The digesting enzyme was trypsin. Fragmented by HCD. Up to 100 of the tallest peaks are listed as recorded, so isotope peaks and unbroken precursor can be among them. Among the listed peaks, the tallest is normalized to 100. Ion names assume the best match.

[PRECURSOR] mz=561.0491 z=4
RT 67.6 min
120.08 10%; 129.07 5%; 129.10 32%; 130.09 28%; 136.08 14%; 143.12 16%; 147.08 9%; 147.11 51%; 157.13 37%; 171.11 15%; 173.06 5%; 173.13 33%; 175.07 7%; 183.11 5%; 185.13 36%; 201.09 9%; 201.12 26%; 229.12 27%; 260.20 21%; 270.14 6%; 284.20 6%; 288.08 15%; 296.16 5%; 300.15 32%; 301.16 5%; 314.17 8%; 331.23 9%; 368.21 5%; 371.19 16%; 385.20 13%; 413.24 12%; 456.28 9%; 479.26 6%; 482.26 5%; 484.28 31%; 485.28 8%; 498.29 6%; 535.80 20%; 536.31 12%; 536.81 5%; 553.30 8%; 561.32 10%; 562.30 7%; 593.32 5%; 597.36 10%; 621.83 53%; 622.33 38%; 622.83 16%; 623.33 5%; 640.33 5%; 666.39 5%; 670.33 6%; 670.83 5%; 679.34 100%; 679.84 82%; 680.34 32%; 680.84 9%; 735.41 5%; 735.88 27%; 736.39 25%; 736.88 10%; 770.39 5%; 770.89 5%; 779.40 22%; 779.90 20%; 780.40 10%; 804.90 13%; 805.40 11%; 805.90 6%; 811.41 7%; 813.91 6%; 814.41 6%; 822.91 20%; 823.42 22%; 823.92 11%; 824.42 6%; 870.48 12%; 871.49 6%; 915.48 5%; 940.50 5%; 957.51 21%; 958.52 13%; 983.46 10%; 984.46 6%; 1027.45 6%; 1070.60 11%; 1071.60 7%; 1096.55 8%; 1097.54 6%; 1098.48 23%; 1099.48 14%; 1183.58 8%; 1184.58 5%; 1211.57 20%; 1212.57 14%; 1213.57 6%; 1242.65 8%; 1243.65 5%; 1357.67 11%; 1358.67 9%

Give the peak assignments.
* 129.10 = y1-H2O
* 130.09 = y1-NH3
* 136.08 = Imm-Y
* 143.12 = internal AV-CO
* 147.08 = internal SS-CO
* 147.11 = y1
* 157.13 = a2
* 171.11 = internal AV
* 173.06 = internal DG
* 173.13 = internal LS-CO
* 175.07 = internal SS
* 183.11 = internal LS-H2O
* 185.13 = b2
* 201.09 = internal EA
* 201.12 = internal LS
* 229.12 = internal VE
* 260.20 = y2
* 284.20 = b3
* 288.08 = internal DGD
* 296.16 = internal EAL-H2O
* 300.15 = internal AVE
* 301.16 = internal AVE iso1
* 314.17 = internal EAL
* 331.23 = y3
* 371.19 = internal AVEA
* 413.24 = b4
* 456.28 = a5
* 479.26 = y8 2+
* 484.28 = b5
* 485.28 = b5 iso1
* 535.80 = y9 2+
* 536.31 = y9 2+ iso1
* 536.81 = y9 2+ iso2
* 593.32 = y10 2+
* 597.36 = b6
* 621.83 = y11 2+
* 622.33 = y11 2+ iso1
* 622.83 = y11 2+ iso2
* 623.33 = y11 2+ iso3
* 640.33 = y5-NH3
* 666.39 = b7-H2O
* 670.33 = y12-H2O 2+
* 670.83 = y12-H2O 2+ iso1
* 679.34 = y12 2+
* 679.84 = y12 2+ iso1
* 680.34 = y12 2+ iso2
* 680.84 = y12 2+ iso3
* 735.88 = y13 2+
* 736.39 = y13 2+ iso1
* 736.88 = y13 2+ iso2
* 770.39 = y14-H2O 2+
* 770.89 = y14-H2O 2+ iso1
* 779.40 = y14 2+
* 779.90 = y14 2+ iso1
* 780.40 = y14 2+ iso2
* 813.91 = y15-H2O 2+
* 814.41 = y15-H2O 2+ iso1
* 822.91 = y15 2+
* 823.42 = y15 2+ iso1
* 823.92 = y15 2+ iso2
* 824.42 = y15 2+ iso3
* 870.48 = y7
* 871.49 = y7 iso1
* 957.51 = y8
* 958.52 = y8 iso1
* 1070.60 = y9
* 1071.60 = y9 iso1
* 1242.65 = y11
* 1243.65 = y11 iso1
* 1357.67 = y12
* 1358.67 = y12 iso1

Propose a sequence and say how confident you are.
LAVEALSSLDGDLSGRYYALK, near certain

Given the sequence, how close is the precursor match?
m/z calculated: 561.0495. Resulting error: -0.7 ppm.